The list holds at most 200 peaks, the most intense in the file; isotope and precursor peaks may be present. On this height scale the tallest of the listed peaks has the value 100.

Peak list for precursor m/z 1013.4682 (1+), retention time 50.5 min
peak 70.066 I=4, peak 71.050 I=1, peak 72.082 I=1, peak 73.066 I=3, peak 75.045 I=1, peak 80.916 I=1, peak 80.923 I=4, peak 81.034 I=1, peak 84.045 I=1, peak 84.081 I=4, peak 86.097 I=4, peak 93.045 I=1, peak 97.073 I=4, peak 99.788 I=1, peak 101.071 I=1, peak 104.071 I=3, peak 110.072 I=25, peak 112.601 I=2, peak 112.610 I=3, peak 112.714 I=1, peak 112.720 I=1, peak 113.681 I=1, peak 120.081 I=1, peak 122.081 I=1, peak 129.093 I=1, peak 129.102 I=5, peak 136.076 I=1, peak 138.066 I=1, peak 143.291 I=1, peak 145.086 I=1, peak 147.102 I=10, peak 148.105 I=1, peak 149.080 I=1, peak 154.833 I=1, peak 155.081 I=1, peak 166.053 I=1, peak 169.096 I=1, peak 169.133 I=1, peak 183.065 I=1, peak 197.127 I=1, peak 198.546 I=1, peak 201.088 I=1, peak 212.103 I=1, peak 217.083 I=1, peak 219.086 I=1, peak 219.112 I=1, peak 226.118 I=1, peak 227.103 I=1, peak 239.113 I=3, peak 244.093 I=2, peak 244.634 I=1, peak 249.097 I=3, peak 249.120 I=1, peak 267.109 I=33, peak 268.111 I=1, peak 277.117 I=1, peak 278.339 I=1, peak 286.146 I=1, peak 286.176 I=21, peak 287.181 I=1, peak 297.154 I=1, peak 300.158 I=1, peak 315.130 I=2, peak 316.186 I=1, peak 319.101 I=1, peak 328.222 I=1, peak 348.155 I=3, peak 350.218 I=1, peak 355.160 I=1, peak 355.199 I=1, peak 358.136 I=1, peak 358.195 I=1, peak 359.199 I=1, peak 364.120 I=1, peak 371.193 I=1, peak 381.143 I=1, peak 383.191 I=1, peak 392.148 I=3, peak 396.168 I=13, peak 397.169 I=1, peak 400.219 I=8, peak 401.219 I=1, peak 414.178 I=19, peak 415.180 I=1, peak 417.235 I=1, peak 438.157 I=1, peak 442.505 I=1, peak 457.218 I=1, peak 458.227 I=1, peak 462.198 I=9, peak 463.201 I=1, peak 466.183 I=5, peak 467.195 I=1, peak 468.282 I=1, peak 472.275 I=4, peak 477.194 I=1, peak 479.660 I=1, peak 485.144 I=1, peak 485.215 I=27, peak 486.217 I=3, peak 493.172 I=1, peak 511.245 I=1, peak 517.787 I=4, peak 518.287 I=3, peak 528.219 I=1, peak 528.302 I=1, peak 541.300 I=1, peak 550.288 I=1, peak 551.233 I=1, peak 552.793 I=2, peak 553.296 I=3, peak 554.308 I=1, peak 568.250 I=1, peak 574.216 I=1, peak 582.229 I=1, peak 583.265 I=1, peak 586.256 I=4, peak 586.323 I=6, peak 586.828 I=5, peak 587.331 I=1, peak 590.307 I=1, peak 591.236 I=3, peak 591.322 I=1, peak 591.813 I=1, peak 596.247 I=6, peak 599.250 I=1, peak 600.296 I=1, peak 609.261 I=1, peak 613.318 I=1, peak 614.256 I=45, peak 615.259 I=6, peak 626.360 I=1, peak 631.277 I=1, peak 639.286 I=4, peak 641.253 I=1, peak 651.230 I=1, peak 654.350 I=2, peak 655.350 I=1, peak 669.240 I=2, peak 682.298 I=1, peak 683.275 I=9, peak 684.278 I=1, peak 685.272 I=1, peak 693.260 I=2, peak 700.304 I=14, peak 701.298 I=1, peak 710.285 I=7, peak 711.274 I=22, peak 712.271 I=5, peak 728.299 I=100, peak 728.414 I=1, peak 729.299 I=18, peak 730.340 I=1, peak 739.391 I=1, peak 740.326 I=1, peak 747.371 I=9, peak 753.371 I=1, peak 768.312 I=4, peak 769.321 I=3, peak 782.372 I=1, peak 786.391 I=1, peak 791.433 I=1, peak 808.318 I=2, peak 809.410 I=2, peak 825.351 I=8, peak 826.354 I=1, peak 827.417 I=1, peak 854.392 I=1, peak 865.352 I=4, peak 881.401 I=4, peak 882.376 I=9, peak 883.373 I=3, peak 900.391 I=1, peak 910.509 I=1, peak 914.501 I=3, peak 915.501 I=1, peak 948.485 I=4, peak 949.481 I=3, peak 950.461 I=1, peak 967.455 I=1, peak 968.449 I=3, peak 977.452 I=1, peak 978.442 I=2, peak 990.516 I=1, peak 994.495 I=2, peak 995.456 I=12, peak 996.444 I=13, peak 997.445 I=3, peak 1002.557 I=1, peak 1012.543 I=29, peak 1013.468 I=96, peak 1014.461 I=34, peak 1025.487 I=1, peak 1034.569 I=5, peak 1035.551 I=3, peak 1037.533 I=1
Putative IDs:
1. HEFAENPGL (0.99)
PTMs: none; Formula: C45H64N12O15; Calculated monoisotopic mass: 1012.4614 Da; Protein match: Phosphatidate phosphatase LPIN2 (LPIN2, Q92539); Protein positions: 496-504; Species: Homo sapiens; Residues whose order the peaks leave open: H1-E2
Peak annotations: 728.299 [b6], 1013.468 [precursor], 614.256 [b5], 267.109 [b2], 485.215 [b4], 110.072 [immonium H], 711.274 [b6-NH3], 286.176 [y3], 414.178 [b3], 729.299 [b6+i], 700.304 [a6], 996.444 [precursor-NH3], 995.456 [precursor-H2O], 882.376 [b8], 747.371 [y7], 462.198 [internal-FAEN], 825.351 [b7], 400.219 [y4], 710.285 [b6-H2O], 615.259 [b5+i], 596.247 [b5-H2O], 86.097 [immonium L/I], 865.352 [b8-NH3], 70.066 [immonium P], 239.113 [a2], 997.445 [precursor-NH3+i], 486.217 [b4+i], 348.155 [internal-EFA], 883.373 [b8+i], 244.093 [internal-EN], 315.130 [internal-AEN], 808.318 [b7-NH3], 730.340 [y7-NH3], 600.296 [y6], 212.103 [internal-NP], 219.112 [internal-FA], 457.218 [a4], 415.180 [b3+i], 268.111 [b2+i], 277.117 [internal-EF], 463.201 [internal-FAEN+i], 383.191 [y4-NH3], 511.245 [y5-H2O], 155.081 [internal-PG], 287.181 [y3+i], 201.088 [internal-AE], 826.354 [b7+i], 84.045 [immonium E-H2O], 401.219 [y4+i], 120.081 [immonium F]

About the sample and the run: Source species: Homo sapiens. HLA class I peptides immunopurified from 1x10^9 cells with W6/32 antibody, eluted with 1% TFA, 5 kDa filtered; Reprosil C18-Aqua capillary column, 180 min 7-40% acetonitrile gradient, Q Exactive Plus data-dependent MS/MS. Conditions of this sample: strain: HMy2.C1R transfected with HLA-B*40:02; material: B lymphoblastoid cells; extract: HLA class I-bound peptides (W6/32 immunoaffinity, acid elution). No protease step here; the peptides were measured undigested. Note that fragmentation was by HCD.